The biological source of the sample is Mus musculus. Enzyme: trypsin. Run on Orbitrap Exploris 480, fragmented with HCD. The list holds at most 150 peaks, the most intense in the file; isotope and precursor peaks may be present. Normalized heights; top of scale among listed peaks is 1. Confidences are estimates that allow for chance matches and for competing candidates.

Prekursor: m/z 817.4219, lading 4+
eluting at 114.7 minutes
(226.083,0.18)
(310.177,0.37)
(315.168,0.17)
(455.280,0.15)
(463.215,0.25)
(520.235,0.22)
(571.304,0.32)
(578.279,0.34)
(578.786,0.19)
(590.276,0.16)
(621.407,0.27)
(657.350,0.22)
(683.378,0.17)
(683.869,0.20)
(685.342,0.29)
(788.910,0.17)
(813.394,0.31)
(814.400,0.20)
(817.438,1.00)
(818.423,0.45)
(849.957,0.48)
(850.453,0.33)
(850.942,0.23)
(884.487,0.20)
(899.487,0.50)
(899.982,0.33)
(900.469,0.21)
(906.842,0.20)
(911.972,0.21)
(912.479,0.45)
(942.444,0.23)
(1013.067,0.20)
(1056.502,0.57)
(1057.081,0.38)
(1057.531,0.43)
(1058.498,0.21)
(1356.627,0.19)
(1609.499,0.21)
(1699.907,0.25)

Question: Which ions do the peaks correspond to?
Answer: {"310.177": "y2 +YK", "657.350": "y5 +AYI", "884.487": "y7 +QV", "849.957": "y14 2+", "899.487": "y15 2+ +V", "1013.067": "y17 2+ +NL", "571.304": "b4", "685.342": "b5 +N", "813.394": "b6 +Q", "942.444": "b7 +E", "1056.502": "b8 +N", "578.279": "b9 2+ +V", "1356.627": "b11 +SN", "463.215": "b7-NH3 2+", "520.235": "b8-NH3 2+", "315.168": "int. SNL", "578.786": "b9 2+ isotope", "814.400": "b6 isotope", "850.453": "y14 2+ isotope", "899.982": "y15 2+ isotope"}

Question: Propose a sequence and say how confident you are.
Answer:
1. WRVENQENVSNLVIDDTELKQVAYIYK (99%)

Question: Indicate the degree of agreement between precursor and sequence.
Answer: A theoretical m/z of 817.4228 puts the error at -1.0 ppm.

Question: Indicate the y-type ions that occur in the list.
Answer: y2, y5, y7, y14, y15 and y17.

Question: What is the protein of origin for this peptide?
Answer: Adenylyl cyclase-associated protein 1 (Cap1, P40124), residues 328 to 354.